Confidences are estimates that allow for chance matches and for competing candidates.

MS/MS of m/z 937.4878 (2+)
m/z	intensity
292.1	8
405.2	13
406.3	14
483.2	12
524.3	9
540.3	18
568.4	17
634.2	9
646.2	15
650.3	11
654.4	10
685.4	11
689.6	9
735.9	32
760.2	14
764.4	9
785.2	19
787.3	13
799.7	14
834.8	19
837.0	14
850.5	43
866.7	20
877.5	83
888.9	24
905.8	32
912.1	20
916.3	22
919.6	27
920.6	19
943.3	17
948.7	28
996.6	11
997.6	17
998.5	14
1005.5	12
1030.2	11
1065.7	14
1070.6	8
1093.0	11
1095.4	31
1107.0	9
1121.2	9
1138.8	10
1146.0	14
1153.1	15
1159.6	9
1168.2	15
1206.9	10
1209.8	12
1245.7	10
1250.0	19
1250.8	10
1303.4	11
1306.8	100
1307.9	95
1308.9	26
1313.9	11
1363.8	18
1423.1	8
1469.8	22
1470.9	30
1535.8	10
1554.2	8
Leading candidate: LYQYPNFAGPQAALANK[Label:13C(6)15N(2)] - 99%
PTMs: a heavy SILAC label on K17
Calculated monoisotopic mass: 1872.9614 Da
Mass error: -0.2 ppm
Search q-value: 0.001
Protein: Eukaryotic translation initiation factor 2A (Eif2a, Q8BJW6)
Organism: Mus musculus
Order not fixed by the main ion series: L1-Y2, N6-F7, G9-A12, A13-K17
Annotation: y13 (1306.8), y13 iso1 (1307.9), y9 (877.5), y10 (948.7), y14 (1469.8), a4 (540.3), b8 (997.6), b4 (568.4), b8 iso1 (998.5), y15++ (799.7), b3 (405.2), y12 (1209.8), y5 (524.3)

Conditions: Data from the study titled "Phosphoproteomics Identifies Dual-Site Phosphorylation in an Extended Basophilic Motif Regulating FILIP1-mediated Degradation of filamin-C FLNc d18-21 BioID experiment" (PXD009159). Origin (species): Mus musculus. Sample details: strain: C2; material: myotubes; treatment: electrical pulse stimulation 4 h; time: differentiation day 4; extract: streptavidin pull-down of biotinylated proteins; mixed conditions: BirA* control, BirA*-FLNc d18-21 with biotin, BirA*-FLNc d18-21 without biotin. The sample was digested using trypsin. Note that the instrument was LTQ Orbitrap Elite. Fragment masses are of low resolution, good to about 0.5 m/z.